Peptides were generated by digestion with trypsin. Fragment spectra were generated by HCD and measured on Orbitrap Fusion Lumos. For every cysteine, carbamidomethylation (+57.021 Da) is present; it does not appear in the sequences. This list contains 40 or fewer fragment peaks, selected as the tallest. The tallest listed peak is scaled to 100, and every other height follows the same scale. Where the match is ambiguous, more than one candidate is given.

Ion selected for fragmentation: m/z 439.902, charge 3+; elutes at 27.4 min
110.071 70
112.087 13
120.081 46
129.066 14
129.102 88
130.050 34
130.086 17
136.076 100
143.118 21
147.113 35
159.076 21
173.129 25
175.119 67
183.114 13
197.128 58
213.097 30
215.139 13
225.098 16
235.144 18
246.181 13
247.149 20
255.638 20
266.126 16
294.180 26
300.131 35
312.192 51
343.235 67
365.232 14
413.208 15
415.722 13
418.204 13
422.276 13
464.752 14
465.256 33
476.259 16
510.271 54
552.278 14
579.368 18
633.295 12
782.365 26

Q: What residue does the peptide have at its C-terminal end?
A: Glycine (G).

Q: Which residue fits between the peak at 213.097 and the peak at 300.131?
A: The peaks are 87.034 apart, matching serine (S) with residue mass 87.032.

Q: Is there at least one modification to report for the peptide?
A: No.

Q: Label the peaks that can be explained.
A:
mz,ion
213.097,y2
300.131,y3
413.208,y4
510.271,y5
255.638,y5^2
365.232,b3
247.149,b4^2
476.259,b4-17
110.071,imm H

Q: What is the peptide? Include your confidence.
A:
1. KVHQVTDPLSHG (99%)

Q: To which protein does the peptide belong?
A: Thioredoxin-like protein HCF164, chloroplastic (HCF164, O23166), residues 250 to 261 (shared; other genes: 1).

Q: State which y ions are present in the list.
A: y2, y3, y4 and y5.